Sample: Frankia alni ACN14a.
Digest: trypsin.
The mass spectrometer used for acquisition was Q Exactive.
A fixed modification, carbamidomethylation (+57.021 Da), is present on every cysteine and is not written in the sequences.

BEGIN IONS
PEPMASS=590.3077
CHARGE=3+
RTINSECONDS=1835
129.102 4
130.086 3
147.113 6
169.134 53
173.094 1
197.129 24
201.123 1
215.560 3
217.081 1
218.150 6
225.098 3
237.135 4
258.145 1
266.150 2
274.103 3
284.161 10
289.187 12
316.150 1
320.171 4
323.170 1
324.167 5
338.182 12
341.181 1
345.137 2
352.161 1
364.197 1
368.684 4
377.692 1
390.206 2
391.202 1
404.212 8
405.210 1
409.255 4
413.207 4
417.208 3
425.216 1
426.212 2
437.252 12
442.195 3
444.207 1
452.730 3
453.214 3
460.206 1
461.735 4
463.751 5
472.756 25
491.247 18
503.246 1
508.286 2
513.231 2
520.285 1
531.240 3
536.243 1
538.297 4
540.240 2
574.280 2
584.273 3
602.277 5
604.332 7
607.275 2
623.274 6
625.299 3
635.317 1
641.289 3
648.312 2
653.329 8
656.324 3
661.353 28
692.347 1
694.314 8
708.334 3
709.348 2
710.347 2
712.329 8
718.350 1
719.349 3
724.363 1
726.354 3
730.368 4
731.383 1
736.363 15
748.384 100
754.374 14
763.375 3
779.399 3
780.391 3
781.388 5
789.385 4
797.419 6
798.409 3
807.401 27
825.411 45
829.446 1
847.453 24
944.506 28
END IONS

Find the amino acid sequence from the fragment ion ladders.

Taking the precursor at m/z 590.3077 with its charge of 3+, we get a neutral mass of 1767.901 Da.

From a start of water plus a proton (19.018), the y ions read from the C-terminal end:
y1 147.113: +128.095 = K
y2 218.150: +71.037 = A
y3 289.187: +71.037 = A
y4 404.212: +115.025 = D
y5 491.247: +87.035 = S
y6 604.332: +113.085 = L/I
y7 661.353: +57.021 = G
y8 748.384: +87.031 = S
y9 847.453: +99.069 = V
y10 944.506: +97.053 = P
Remaining mass between the last y ion and MH+: 824.40 = an unresolved gap

b ladder, starting at 1.007 for a proton, read from the N-terminus:
b2 201.123: +200.116 = a gap that fits L/I + S, or T + V (order open)
b3 338.182: +137.059 = H
b4 437.252: +99.070 = V
b5 538.297: +101.045 = T
b6 653.329: +115.032 = D
b7 754.374: +101.045 = T
b8 825.411: +71.037 = A

These steps get as far as <200.116>HVTDTAPVSGLSDAAK, leaving the gaps open. Read L as L or I.

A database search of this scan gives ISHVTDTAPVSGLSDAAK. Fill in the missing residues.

The gap of 200.116 is IS, calculated 200.116.
The whole peptide comes to 1767.900 Da, against 1767.901 measured.

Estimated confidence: 99%
Fragment matches:
- 129.102: y1-H2O
- 130.086: y1-NH3
- 147.113: y1
- 169.134: internal PV-CO
- 173.094: internal TA
- 197.129: internal PV
- 201.123: b2
- 217.081: internal TD
- 218.150: y2
- 225.098: internal SH
- 237.135: internal HV
- 258.145: internal SGL
- 266.150: internal PVS-H2O
- 274.103: internal SDA
- 284.161: internal PVS
- 289.187: y3
- 316.150: internal VTD
- 320.171: b3-H2O
- 324.167: internal SHV
- 338.182: b3
- 341.181: internal PVSG
- 368.684: b7-H2O++
- 377.692: b7++
- 404.212: y4
- 409.255: a4
- 413.207: b8++
- 425.216: internal SHVT
- 437.252: b4
- 452.730: b9-H2O++
- 461.735: b9++
- 463.751: y10-H2O++
- 472.756: y10++
- 491.247: y5
- 520.285: b5-H2O
- 538.297: b5
- 604.332: y6
- 635.317: b6-H2O
- 653.329: b6
- 661.353: y7
- 730.368: y8-H2O
- 736.363: b7-H2O
- 748.384: y8
- 754.374: b7
- 797.419: a8
- 807.401: b8-H2O
- 825.411: b8
- 829.446: y9-H2O
- 847.453: y9
- 944.506: y10